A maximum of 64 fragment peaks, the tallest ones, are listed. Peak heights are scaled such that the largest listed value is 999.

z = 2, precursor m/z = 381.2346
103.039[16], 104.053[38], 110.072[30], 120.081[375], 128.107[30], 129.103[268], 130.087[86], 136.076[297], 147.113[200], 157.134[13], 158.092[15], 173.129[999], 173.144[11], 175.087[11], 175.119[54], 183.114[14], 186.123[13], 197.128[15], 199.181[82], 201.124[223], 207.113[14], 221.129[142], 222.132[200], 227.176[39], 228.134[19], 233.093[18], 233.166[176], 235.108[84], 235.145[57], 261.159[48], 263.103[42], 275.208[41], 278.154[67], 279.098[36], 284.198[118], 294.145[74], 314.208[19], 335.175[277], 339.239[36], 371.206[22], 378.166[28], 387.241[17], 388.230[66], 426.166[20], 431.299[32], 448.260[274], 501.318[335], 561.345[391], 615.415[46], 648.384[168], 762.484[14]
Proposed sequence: SLILGMK (confident, 99%)
Modifications: none; Elemental formula: C34H64N8O9S; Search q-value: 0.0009; Protein's organism: Bacillus subtilis; Order not shown by the fragments: S1-L2
Peak identities: M immonium (104.053) | y1-H2O (129.103) | y1-NH3 (130.087) | y1 (147.113) | a2 (173.129) | b2-H2O (183.114) | int(LI-CO) (199.181) | b2 (201.124) | int(LI) (227.176) | y2 (278.154) | int(ILG) (284.198) | b3 (314.208) | y3 (335.175) | y4 (448.260) | y5 (561.345)

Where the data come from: The sample derives from Bacillus subtilis subsp. subtilis str. 168. Conditions of this sample: strain: 168. Digestion protease: trypsin. What were the spectra measured on? Q Exactive.